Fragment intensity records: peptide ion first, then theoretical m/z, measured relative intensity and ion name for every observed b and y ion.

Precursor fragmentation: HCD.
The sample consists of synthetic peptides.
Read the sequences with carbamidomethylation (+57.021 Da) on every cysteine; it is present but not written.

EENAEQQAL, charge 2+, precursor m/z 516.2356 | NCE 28
132.102 100.0 [y1] | 203.139 82.0 [y2] | 259.092 16.0 [b2] | 331.198 8.0 [y3] | 373.135 14.0 [b3] |
444.173 30.0 [b4] | 459.256 12.0 [y4] | 573.215 53.0 [b5] | 701.274 40.0 [b6] | 829.332 33.0 [b7] |
900.369 18.0 [b8]

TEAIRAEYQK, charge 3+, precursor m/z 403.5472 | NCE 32
147.113 49.0 [y1] | 231.098 36.0 [b2] | 275.171 6.0 [y2] | 302.135 3.0 [b3] | 386.203 2.0 [b7 2+] |
397.711 7.0 [y6 2+] | 438.235 12.0 [y3] | 454.253 16.0 [y7 2+] | 489.772 100.0 [y8 2+] | 531.764 4.0 [b9 2+] |
554.293 43.0 [y9 2+] | 567.277 3.0 [y4] | 638.314 6.0 [y5] | 642.357 7.0 [b6] | 771.400 6.0 [b7] |
794.416 5.0 [y6] | 907.500 2.0 [y7] | 934.463 8.0 [b8]

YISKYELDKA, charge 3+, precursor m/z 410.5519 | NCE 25
218.150 6.0 [y2] | 277.155 7.0 [b2] | 333.177 5.0 [y3] | 433.735 8.0 [y7 2+] | 446.261 6.0 [y4] |
477.251 100.0 [y8 2+] | 492.282 2.0 [b4] | 533.793 35.0 [y9 2+] | 575.304 5.0 [y5] | 738.367 16.0 [y6] |
866.462 1.0 [y7] | 953.494 2.0 [y8]

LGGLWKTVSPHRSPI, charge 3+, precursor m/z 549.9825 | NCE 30
132.102 4.0 [y1] | 171.113 18.0 [b2] | 228.134 22.0 [b3] | 229.155 11.0 [y2] | 305.177 7.0 [y5 2+] |
316.187 6.0 [y3] | 341.218 6.0 [b4] | 353.703 47.0 [y6 2+] | 397.219 16.0 [y7 2+] | 471.774 3.0 [b9 2+] |
472.288 10.0 [y4] | 497.277 9.0 [y9 2+] | 527.298 5.0 [b5] | 561.325 25.0 [y10 2+] | 609.347 14.0 [y5] |
654.365 47.0 [y11 2+] | 666.880 3.0 [b12 2+] | 706.399 45.0 [y6] | 710.396 6.0 [b13 2+] | 710.907 12.0 [y12 2+] |
739.417 36.0 [y13 2+] | 756.440 7.0 [b7] | 758.923 7.0 [b14 2+] | 767.928 100.0 [y14 2+] | 793.432 27.0 [y7] |
855.509 4.0 [b8] | 892.500 5.0 [y8] | 942.541 9.0 [b9] | 993.548 15.0 [y9] | 1121.643 3.0 [y10]

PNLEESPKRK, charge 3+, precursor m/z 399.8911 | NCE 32
147.113 5.0 [y1] | 212.103 44.0 [b2] | 264.684 37.0 [y4 2+] | 303.214 21.0 [y2] | 308.200 34.0 [y5 2+] |
325.187 17.0 [b3] | 372.722 19.0 [y6 2+] | 431.309 16.0 [y3] | 437.243 30.0 [y7 2+] | 454.230 15.0 [b4] |
493.785 57.0 [y8 2+] | 528.362 85.0 [y4] | 550.807 60.0 [y9 2+] | 583.272 6.0 [b5] | 615.394 63.0 [y5] |
744.436 78.0 [y6] | 873.479 100.0 [y7]

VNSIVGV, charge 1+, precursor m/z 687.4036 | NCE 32
118.086 1.2 [y1] | 175.108 5.0 [y2] | 214.119 41.3 [b2] | 274.176 13.7 [y3] | 301.151 100.0 [b3] |
387.260 2.5 [y4] | 414.235 48.8 [b4] | 513.303 6.2 [b5] | 570.325 1.2 [b6]

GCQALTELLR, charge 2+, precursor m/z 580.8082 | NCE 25
175.119 16.0 [y1] | 218.059 54.0 [b2] | 288.203 14.0 [y2] | 346.118 32.0 [b3] | 401.287 16.0 [y3] |
417.155 43.0 [b4] | 472.282 31.0 [y8 2+] | 530.239 28.0 [b5] | 530.330 32.0 [y4] | 552.298 9.0 [y9 2+] |
631.287 6.0 [b6] | 631.377 100.0 [y5] | 744.461 82.0 [y6] | 760.329 3.0 [b7] | 815.499 94.0 [y7] |
873.413 4.0 [b8] | 943.557 87.0 [y8] | 986.498 6.0 [b9]

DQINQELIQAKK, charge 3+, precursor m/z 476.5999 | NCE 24
147.113 2.0 [y1] | 244.093 33.0 [b2] | 294.197 2.0 [y5 2+] | 346.245 2.0 [y3] | 350.739 2.0 [y6 2+] |
357.177 3.0 [b3] | 474.303 7.0 [y4] | 479.290 6.0 [y8 2+] | 536.311 52.0 [y9 2+] | 587.388 9.0 [y5] |
592.854 100.0 [y10 2+] | 599.278 1.0 [b5] | 700.472 6.0 [y6] | 728.321 4.0 [b6] | 829.514 5.0 [y7] |
841.405 2.0 [b7] | 957.573 3.0 [y8]